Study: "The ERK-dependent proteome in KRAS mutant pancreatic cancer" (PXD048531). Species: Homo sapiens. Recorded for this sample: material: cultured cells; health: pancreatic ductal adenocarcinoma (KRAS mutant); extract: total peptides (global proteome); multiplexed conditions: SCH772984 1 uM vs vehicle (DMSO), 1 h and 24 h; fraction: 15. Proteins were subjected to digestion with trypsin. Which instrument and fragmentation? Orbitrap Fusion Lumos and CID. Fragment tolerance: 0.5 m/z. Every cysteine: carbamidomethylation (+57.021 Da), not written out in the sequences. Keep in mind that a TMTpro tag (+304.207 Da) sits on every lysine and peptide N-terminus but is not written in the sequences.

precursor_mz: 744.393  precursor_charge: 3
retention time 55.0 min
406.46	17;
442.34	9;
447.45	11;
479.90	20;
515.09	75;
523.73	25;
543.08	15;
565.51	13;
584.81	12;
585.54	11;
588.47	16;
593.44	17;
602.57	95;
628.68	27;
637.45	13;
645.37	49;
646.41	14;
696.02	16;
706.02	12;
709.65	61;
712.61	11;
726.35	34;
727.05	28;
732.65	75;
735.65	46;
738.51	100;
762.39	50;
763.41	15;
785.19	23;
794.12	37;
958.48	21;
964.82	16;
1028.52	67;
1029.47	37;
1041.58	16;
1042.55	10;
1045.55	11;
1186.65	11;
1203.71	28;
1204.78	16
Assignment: TPASTPVSGTPQASPMIER 90%
Modified residues: only the fixed ones | Formula: C89[13C]7H160N24[15N]2O32S | Monoisotopic mass: 2230.1588 Da | Explained intensity: 71% | Backbone bonds with an ion: 9 of 18 | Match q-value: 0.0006 | Taxon: Homo sapiens | Observed mass: 2230.157 Da | Order not fixed by the main ion series: P2-T5, P6-V7, P11-A13, P15-I17, E18-R19
Fragment ions: [(406.46, "b1"), (515.09, "y9^2"), (543.08, "b9-18^2"), (565.51, "y10^2"), (602.57, "b10^2"), (637.45, "y12^2"), (645.37, "y5"), (646.41, "y5+i"), (706.02, "b12-18^2"), (732.65, "y6"), (735.65, "y14^2"), (738.51, "prec-18^3"), (762.39, "b5"), (763.41, "b5+i"), (794.12, "b14^2"), (958.48, "b7"), (964.82, "b17^2"), (1028.52, "y9"), (1029.47, "y9+i"), (1045.55, "b8"), (1186.65, "y11"), (1203.71, "b10"), (1204.78, "b10+i")]